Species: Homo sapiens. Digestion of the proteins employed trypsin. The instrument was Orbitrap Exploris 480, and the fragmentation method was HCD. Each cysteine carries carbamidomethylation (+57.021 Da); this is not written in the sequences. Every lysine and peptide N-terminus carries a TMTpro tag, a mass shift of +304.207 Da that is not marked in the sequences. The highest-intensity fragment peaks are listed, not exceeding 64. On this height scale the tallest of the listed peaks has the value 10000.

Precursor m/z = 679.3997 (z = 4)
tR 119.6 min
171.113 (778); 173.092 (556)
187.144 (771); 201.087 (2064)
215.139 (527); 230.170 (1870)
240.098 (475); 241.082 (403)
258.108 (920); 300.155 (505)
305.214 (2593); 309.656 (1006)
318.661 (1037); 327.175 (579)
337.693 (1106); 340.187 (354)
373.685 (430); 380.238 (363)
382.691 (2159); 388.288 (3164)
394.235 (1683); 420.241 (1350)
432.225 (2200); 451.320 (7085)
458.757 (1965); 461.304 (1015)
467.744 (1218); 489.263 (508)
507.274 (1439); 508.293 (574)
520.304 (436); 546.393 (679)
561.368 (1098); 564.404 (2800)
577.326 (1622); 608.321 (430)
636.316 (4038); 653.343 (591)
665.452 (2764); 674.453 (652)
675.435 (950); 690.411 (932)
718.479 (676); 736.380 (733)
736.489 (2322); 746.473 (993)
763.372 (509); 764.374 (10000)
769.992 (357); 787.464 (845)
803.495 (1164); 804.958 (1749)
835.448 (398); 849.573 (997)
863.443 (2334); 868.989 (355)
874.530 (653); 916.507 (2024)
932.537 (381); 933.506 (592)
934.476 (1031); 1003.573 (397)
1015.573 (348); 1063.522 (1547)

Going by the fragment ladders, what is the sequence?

Precursor (4+) at m/z 679.3997: neutral mass 2713.570 Da.

From the C-terminus, the y series, with water plus one proton (19.018) as its origin:
y1 451.320: +432.302 = K(+304.21)
y2 564.404: +113.084 = L/I
y3 665.452: +101.048 = T
y4 736.489: +71.037 = A
y5 849.573: +113.084 = L/I
Difference between MH+ and the last y ion: 1865.00 = a gap of unknown composition

Starting from a proton (1.007), the b series reads from the N-terminus:
b1 420.241: +419.234 = D with the terminal +304.21
b2 507.274: +87.033 = S
b3 636.316: +129.042 = E
b4 764.374: +128.058 = Q
b5 863.443: +99.069 = V
b6 934.476: +71.033 = A
b7 1063.522: +129.046 = E

b 1063.522 plus y 849.573 differs from the neutral mass plus two protons by 802.49 = a gap of unknown composition

These singly charged ions give only part of the sequence: DSEQVAE[802.49]LATLK. Mass does not tell L from I, so L stands for either.

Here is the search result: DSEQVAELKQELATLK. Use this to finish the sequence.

- LK[+304.2071]QE: calculated 802.487, observed 802.49
Total: 2713.568 Da calculated, 2713.570 Da from the precursor.

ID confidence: 0.99
Ion assignments:
171.11	internal-VA
173.09	internal-AT
187.14	internal-TL-CO
201.09	internal-AE
215.14	internal-TL
240.10	internal-EQ-H2O
258.11	internal-EQ
300.16	internal-VAE
305.21	cleaved tag
420.24	b1
451.32	y1
489.26	b2-H2O
507.27	b2
546.39	y2-H2O
561.37	internal-KQ
564.40	y2
608.32	a3
636.32	b3
665.45	y3
674.45	internal-LKQ
675.44	internal-ELK
690.41	internal-KQE
718.48	y4-H2O
736.38	a4
736.49	y4
746.47	internal-AELK
764.37	b4
769.99	y8^2+
803.50	internal-ELKQ
804.96	b9^2+
835.45	a5
849.57	y5
863.44	b5
868.99	b10^2+
933.51	b11^2+
934.48	b6
1063.52	b7